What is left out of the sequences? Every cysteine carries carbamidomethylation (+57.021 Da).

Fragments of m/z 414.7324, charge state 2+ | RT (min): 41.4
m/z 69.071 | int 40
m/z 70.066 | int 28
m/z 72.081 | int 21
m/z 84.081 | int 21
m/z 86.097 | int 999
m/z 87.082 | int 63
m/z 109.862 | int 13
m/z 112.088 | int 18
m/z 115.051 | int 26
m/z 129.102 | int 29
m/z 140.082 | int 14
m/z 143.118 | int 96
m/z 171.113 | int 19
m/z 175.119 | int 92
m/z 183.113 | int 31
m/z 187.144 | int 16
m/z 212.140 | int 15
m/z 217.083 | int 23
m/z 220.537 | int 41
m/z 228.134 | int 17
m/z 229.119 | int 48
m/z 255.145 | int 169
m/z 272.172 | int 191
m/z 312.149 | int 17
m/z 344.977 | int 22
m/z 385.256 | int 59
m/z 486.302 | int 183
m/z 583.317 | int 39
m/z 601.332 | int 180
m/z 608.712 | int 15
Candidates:
1. GGIDTIPR 99%
Modified residues: none
Elemental formula: C35H61N11O12
Error: +0.2 ppm
Explained intensity: 86%
Bonds covered: 6 of 7
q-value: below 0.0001
Protein: Amino acid ABC transporter, permease protein (SP_1502, A0A0H2UQS3)
Protein positions: 105-112
Protein's organism: Streptococcus pneumoniae
Neutral mass: 827.450 Da
Stretches of unproven order: none
Fragment matches:
m/z 69.071 | int 40 | id unknown
m/z 70.066 | int 28 | id imm(P)
m/z 72.081 | int 21 | id unknown
m/z 84.081 | int 21 | id unknown
m/z 86.097 | int 999 | id imm(L/I)
m/z 87.082 | int 63 | id unknown
m/z 109.862 | int 13 | id unknown
m/z 112.088 | int 18 | id imm(R-NH3)
m/z 115.051 | int 26 | id b2
m/z 129.102 | int 29 | id unknown
m/z 140.082 | int 14 | id unknown
m/z 143.118 | int 96 | id int(GI-CO)
m/z 171.113 | int 19 | id int(GI)
m/z 175.119 | int 92 | id y1
m/z 183.113 | int 31 | id unknown
m/z 187.144 | int 16 | id unknown
m/z 212.140 | int 15 | id unknown
m/z 217.083 | int 23 | id int(DT)
m/z 220.537 | int 41 | id unknown
m/z 228.134 | int 17 | id b3
m/z 229.119 | int 48 | id int(ID)
m/z 255.145 | int 169 | id y2-NH3
m/z 272.172 | int 191 | id y2
m/z 312.149 | int 17 | id unknown
m/z 344.977 | int 22 | id unknown
m/z 385.256 | int 59 | id y3
m/z 486.302 | int 183 | id y4
m/z 583.317 | int 39 | id y5-H2O
m/z 601.332 | int 180 | id y5
m/z 608.712 | int 15 | id unknown

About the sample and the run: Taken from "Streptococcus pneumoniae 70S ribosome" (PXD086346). The sample was prepared from Streptococcus pneumoniae TIGR4. The study checks for ribosomal protein bL27 and its N-terminal processing in purified 70S ribosomes of Streptococcus pneumoniae. Ribosomes from wild-type TIGR4 are compared with those from a TIGR4 mutant lacking the Prp protease, one run each. Experimental condition: strain: TIGR4; material: purified 70S ribosome; genotype: wild type; extract: in-gel trypsin digest, three gel slices. Cleavage enzyme: trypsin. Measurements were performed with Q Exactive HF as the instrument.